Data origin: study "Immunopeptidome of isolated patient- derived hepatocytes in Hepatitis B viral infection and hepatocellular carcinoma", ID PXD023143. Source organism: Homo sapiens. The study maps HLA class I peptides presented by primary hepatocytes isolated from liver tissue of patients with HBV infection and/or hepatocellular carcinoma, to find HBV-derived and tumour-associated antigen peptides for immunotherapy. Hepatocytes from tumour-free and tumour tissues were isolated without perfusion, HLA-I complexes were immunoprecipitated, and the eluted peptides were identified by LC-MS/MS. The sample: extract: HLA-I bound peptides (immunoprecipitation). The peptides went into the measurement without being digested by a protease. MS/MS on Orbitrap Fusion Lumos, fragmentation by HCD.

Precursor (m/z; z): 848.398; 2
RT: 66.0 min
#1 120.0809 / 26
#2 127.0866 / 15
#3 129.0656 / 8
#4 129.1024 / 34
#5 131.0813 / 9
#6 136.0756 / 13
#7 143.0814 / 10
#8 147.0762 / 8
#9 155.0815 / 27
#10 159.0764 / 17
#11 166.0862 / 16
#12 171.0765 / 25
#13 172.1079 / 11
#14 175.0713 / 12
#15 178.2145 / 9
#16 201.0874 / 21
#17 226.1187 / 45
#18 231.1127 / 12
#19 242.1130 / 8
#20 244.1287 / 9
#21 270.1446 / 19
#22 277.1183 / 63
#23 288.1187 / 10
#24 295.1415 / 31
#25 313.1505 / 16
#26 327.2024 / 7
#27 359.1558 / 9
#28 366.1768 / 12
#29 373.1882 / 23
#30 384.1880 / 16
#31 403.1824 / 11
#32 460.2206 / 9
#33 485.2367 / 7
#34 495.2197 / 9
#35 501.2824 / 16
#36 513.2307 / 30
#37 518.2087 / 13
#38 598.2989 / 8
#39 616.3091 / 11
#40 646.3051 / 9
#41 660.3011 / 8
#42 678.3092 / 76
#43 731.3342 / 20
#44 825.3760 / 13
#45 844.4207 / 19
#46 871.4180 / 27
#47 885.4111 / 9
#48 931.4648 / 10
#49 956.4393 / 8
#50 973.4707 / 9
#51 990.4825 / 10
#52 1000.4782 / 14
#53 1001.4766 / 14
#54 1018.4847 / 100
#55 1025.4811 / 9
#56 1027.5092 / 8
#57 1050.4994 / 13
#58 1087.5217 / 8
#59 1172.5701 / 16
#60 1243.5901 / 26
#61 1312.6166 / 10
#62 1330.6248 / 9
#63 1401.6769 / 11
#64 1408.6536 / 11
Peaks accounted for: y1 +F (166.0862), y7 (678.3092), y8 +F (825.3760), y10 +PQ (1050.4994), y13 +DDK (1408.6536), b2 +SS (175.0713), b4 +LD (403.1824), b5 +D (518.2087), b6 +K (646.3051), b8 +PQ (871.4180), b9 +F (1018.4847), b11 +PG (1172.5701), b12 +A (1243.5901), b13 +S (1330.6248), b14 +A (1401.6769), y2-H2O (277.1183), y7-H2O (660.3011), b3-H2O (270.1446), b9-H2O (1000.4782), b13-H2O (1312.6166), a2 (147.0762), a9 (990.4825), PG-CO internal (127.0866), GA internal (129.0656), AS-CO internal (131.0813), PG internal (155.0815), AS internal (159.0764), AE internal (201.0874), PQ internal (226.1187), DK internal (244.1287), SAE internal (288.1187), PGAS internal (313.1505), DDK internal (359.1558), PQF internal (373.1882), PGASA internal (384.1880), KPQF internal (501.2824), PGASAE internal (513.2307), PQFPGA internal (598.2989), imm F (120.0809), b9-H2O isotope (1001.4766)
Hits: {"SSLDDKPQFPGASAEF": "very strong, 99%"}
Mods: none
Elemental formula: C75H110N18O27
Matched intensity: 72%
Bonds covered: 12 of 15
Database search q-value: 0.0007
Taxon: Homo sapiens
Order taken from the database: P7-Q8, P10-G11